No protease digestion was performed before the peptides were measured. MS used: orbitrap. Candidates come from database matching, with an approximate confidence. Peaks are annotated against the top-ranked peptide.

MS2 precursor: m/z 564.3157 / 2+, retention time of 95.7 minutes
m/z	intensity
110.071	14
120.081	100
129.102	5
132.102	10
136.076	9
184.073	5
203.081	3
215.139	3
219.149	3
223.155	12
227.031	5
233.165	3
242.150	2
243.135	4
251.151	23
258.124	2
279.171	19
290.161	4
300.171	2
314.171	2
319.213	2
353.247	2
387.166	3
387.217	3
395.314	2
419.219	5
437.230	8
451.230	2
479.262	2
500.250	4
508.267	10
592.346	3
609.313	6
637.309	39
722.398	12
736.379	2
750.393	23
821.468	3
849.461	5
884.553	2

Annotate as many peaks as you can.
132.102 -> y1 +L | 279.171 -> y2 +F | 251.151 -> b2 +HL | 437.230 -> b3 +W | 508.267 -> b4 +A | 637.309 -> b5 +E | 750.393 -> b6 +L | 849.461 -> b7 +V | 419.219 -> b3-H2O | 223.155 -> a2 | 609.313 -> a5 | 722.398 -> a6 | 821.468 -> a7 | 215.139 -> int. EL-CO | 243.135 -> int. EL | 258.124 -> int. WA | 300.171 -> int. LW | 314.171 -> int. AEL | 387.166 -> int. WAE | 500.250 -> int. LWAE | 110.071 -> immonium H | 120.081 -> immonium F

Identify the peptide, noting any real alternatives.
HLWAELVFL
Conf.: very high
Alternative assignments: none found

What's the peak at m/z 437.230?
Peak at m/z 437.230, assigned b3: the first 3 residues (HLW), charge 1+.

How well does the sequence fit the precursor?
The calculated value is m/z 564.3160, and the resulting error is -0.6 ppm.

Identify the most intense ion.
m/z 120.081 is due to immonium F, that is, the immonium ion of phenylalanine.